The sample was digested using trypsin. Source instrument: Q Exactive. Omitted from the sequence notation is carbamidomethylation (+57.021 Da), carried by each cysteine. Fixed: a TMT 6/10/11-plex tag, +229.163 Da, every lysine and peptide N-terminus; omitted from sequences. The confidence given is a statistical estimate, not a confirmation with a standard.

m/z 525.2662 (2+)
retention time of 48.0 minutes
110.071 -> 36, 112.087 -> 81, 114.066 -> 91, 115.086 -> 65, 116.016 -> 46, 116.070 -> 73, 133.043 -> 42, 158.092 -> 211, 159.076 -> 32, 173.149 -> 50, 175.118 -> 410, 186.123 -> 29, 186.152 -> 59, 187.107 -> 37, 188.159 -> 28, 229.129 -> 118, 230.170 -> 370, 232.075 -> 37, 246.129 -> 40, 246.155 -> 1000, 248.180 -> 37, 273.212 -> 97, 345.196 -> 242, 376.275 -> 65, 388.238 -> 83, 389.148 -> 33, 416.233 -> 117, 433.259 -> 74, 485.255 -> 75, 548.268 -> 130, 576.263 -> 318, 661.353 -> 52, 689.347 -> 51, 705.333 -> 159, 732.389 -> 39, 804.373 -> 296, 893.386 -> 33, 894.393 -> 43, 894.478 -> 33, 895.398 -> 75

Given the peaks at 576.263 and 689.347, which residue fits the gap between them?
The interval measures 113.084 and matches leucine or isoleucine (L/I), residue mass 113.084.

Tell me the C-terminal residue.
R, arginine.

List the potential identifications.
DACLN(deam)AR (prob. 0.99)

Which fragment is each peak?
y2 at 246.16, y1 at 175.12, whole tag at 230.17, b3 at 576.26, b5 at 804.37, b1 at 345.20, y1-NH3 at 158.09, y6 at 705.33, a3 at 548.27, y2-NH3 at 229.13, b2 at 416.23, a2 at 388.24, Imm-R-NH3 at 112.09, a4 at 661.35, b4 at 689.35, Imm-C(cam) at 133.04, int AC at 232.08, int CLN(deam) at 389.15